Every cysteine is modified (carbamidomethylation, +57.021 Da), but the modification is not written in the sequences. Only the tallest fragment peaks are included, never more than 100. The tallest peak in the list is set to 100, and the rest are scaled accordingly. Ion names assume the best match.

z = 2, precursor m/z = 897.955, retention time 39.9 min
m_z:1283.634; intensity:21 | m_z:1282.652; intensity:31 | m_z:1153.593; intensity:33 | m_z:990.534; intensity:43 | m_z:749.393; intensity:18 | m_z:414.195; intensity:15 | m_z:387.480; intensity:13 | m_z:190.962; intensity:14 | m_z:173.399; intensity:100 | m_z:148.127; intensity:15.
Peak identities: 749.393 is y6, 990.534 is y9, 1153.593 is y10, 1282.652 is y11, 414.195 is b4
ID: LANDVEYGLASSIWTR (highly likely, 90%)
Calculated monoisotopic mass: 1793.8948 Da | Bond coverage: 5 of 15 | Protein match: Gamma-aminobutyraldehyde dehydrogenase (prr, A0A0D8FY51) | Location: 398-413

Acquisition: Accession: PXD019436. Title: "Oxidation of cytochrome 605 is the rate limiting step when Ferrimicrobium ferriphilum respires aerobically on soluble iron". The sample derives from Ferrimicrobium acidiphilum DSM 19497. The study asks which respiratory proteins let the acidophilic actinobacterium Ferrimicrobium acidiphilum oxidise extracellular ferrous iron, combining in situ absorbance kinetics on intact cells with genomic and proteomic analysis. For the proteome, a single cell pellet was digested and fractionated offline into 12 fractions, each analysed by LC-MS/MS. Conditions of this sample: run type: fraction series; strain: DSM 19497; material: cells; fraction: basic reverse phase fraction 05. Protease: trypsin. Spectra were recorded on Orbitrap Fusion using HCD fragmentation.